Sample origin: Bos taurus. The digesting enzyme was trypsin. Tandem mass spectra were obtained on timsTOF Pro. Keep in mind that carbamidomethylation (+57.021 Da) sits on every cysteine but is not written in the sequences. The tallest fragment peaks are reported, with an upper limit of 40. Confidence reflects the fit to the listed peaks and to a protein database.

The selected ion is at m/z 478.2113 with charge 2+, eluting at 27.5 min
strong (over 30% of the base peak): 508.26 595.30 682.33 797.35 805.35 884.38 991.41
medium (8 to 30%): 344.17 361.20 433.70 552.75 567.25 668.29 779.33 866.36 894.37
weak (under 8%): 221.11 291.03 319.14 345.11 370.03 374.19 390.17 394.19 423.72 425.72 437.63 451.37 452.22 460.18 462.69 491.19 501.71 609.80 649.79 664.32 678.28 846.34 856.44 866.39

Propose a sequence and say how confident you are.
#1 ASDSSFWR: 0.99

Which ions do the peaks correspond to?
361.20: y2, 508.26: y3, 595.30: y4, 682.33: y5, 797.35: y6, 884.38: y7, 344.17: y2-NH3, 664.32: y5-H2O, 390.17: y6-H2O²⁺, 866.36: y7-H2O, 433.70: y7-H2O²⁺

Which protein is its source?
T-cell leukemia/lymphoma protein 1A (TCL1A, E1BB92), residues 84 to 91.

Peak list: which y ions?
y2, y3, y4, y5, y6 and y7.